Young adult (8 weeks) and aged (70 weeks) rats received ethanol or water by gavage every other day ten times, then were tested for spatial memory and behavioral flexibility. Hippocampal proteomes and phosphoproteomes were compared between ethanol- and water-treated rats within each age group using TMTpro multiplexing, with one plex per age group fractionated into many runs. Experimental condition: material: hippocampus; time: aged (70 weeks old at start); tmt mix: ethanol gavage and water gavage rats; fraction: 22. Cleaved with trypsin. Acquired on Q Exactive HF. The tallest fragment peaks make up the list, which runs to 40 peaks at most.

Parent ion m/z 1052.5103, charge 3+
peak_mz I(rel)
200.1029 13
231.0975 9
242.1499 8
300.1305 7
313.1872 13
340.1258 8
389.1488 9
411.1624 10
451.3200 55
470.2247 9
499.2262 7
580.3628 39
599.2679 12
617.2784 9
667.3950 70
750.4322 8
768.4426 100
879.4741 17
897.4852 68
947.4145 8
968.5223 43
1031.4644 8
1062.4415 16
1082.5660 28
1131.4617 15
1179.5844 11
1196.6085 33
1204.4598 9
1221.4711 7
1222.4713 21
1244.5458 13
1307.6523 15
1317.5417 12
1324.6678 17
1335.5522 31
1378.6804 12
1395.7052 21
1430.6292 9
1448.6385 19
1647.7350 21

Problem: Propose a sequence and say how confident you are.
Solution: TEGSLEGC[Carbamidomethyl]LDC[Carbamidomethyl]LLQALAQNNAETSEK[TMTpro]
Confidence: 99%
Runners-up: none in contention

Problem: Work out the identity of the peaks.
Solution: 451.32 y1; 580.36 y2; 667.40 y3; 768.44 y4; 897.49 y5; 968.52 y6; 1082.57 y7; 1196.61 y8; 1324.67 y9; 1395.71 y10; 231.10 b2; 617.28 b6; 947.41 b9; 1062.44 b10; 1222.47 b11; 1335.55 b12; 1448.64 b13; 1647.74 b15; 750.43 y4-H2O; 879.47 y5-H2O; 1179.58 y8-NH3; 1307.65 y9-NH3; 1378.68 y10-NH3; 470.22 b5-H2O; 599.27 b6-H2O; 1204.46 b11-H2O; 1317.54 b12-H2O; 1430.63 b13-H2O; 200.10 internal QA; 242.15 internal LQ; 300.13 internal NNA; 313.19 internal LQA; 389.15 internal C[Carbamidomethyl]LD